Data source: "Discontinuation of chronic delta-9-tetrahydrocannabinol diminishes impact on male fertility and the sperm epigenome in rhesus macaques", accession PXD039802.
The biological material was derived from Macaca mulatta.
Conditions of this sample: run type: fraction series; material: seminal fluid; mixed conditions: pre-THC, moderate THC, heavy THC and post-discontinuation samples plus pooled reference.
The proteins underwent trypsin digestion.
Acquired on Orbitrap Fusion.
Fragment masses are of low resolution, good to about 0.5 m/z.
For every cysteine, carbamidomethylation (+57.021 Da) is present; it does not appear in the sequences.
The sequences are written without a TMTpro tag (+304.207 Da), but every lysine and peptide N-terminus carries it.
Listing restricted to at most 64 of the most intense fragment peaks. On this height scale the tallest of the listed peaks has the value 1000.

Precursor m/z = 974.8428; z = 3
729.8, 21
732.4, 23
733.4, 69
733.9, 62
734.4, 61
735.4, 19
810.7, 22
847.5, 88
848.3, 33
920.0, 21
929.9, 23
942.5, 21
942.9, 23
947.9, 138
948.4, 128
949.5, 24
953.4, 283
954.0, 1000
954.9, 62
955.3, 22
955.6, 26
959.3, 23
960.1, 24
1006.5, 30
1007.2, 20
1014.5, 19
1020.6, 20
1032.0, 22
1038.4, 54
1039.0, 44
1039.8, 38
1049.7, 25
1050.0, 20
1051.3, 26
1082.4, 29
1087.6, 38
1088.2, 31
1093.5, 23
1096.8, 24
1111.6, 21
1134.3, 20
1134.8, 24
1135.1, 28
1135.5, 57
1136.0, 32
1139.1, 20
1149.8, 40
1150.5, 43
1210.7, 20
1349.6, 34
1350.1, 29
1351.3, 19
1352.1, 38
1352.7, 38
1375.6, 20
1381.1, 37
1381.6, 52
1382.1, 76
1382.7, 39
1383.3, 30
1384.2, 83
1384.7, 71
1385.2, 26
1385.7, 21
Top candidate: NLTVDTYVNENGEKITNM(ox)SR - probable, 90%
Molecular formula: C111[13C]14H206N30[15N]4O43S; Theoretical neutral mass: 2921.5050 Da; Precursor error: +0.5 ppm; Cleavages seen: 4 of 19
Identified fragments: b6 (948.4), b5 (847.5), b6 iso1 (949.5), b7 (1111.6), b8 (1210.7)